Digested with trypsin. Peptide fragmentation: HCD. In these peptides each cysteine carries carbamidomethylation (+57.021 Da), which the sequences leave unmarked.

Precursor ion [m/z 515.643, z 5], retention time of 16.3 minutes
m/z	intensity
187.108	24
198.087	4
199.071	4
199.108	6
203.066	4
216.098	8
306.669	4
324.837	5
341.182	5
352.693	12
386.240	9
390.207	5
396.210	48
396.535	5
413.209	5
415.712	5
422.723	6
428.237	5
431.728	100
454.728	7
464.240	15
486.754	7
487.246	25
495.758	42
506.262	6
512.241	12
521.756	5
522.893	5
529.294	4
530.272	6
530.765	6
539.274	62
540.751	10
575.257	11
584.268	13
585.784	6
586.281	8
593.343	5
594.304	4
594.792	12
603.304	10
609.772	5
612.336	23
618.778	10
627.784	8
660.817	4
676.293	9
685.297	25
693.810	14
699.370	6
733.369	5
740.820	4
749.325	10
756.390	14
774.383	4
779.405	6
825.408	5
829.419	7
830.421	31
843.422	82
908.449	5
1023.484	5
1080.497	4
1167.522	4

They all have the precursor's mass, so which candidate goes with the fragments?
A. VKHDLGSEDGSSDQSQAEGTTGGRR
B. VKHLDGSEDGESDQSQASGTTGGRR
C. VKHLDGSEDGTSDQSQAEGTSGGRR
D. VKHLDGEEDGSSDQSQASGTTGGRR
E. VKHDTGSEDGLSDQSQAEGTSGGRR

(D)
Looking at matched b and y ions, we get 2 for A, 13 for B, 1 for C, 21 for D and 0 for E.

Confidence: confident
Peak annotations: 198.087: int QS-H2O, 203.066: int SD, 216.098: int QS, 352.693: y7^2+, 390.207: b7^2+, 396.210: y8^2+, 422.723: y9-H2O^2+, 428.237: y4-NH3, 431.728: y9^2+, 454.728: b8^2+, 486.754: y10-H2O^2+, 487.246: y10-NH3^2+, 495.758: y10^2+, 512.241: b9^2+, 530.272: y11-H2O^2+, 530.765: y11-NH3^2+, 539.274: y11^2+, 540.751: b10^2+, 575.257: b11-H2O^2+, 584.268: b11^2+, 593.343: b5, 594.304: y12-H2O^2+, 594.792: y12-NH3^2+, 603.304: y12^2+, 618.778: b12-H2O^2+, 627.784: b12^2+, 660.817: y13^2+, 676.293: b13-H2O^2+, 685.297: b13^2+, 740.820: b14-NH3^2+, 749.325: b14^2+, 774.383: y8-NH3, 779.405: b7, 908.449: b8, 1023.484: b9, 1080.497: b10, 1167.522: b11